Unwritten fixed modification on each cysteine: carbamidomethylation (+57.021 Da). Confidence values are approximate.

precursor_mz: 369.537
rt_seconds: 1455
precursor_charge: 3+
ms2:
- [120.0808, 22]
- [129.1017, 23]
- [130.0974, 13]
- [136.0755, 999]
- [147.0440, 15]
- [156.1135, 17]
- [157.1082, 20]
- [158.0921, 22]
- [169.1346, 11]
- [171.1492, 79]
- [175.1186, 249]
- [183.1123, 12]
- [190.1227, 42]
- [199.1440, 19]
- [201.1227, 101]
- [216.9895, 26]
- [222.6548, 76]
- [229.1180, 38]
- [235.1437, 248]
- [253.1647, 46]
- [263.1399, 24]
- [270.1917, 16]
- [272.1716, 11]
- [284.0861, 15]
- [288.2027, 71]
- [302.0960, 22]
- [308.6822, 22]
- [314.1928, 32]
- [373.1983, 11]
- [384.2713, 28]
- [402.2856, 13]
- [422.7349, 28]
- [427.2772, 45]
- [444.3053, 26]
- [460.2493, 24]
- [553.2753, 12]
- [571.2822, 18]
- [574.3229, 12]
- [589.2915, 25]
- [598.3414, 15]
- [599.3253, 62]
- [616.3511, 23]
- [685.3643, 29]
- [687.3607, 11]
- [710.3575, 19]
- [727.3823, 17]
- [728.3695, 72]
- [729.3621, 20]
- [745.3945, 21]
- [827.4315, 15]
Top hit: YVVEGDLRR
Estimated confidence: 99%
Competing matches: none
Formula: C48H79N15O15
Monoisotopic mass: 1105.5880 Da
Bond coverage: 5 of 8
Source protein: Small ribosomal subunit protein uS13 (rpsM, B4F1K6)
Neutral mass: 1105.589 Da
Order not fixed by the main ion series: Y1-V2, G5-D6, L7-R8
Fragment annotation: immonium Y 136.0755, y1 175.1186, a2 235.1437, internal VE-CO 201.1227, internal VV-CO 171.1492, y3^2+ 222.6548, y6-NH3 728.3695, y5-NH3 599.3253, y3-NH3 427.2772, internal VE 229.1180, y2-NH3 314.1928, y7^2+ 422.7349, y3 444.3053, b2 263.1399, y5 616.3511, y1-NH3 158.0921, internal EGD 302.0960, y5^2+ 308.6822, y6 745.3945, y1-H2O 157.1082, internal VV 199.1440, y6-H2O 727.3823, internal LR 270.1917, internal EGD-H2O 284.0861, y5-H2O 598.3414, y7-NH3 827.4315, y6^2+ 373.1983

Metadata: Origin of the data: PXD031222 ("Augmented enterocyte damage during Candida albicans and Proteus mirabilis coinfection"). Species listed for the study: Candida albicans and Proteus mirabilis HI4320. Conditions of this sample: strain: HI4320; medium: KBM cell culture medium; treatment: none (unconditioned medium); time: 5 h. Enzyme used for proteolysis: trypsin. Instrument: Q Exactive HF.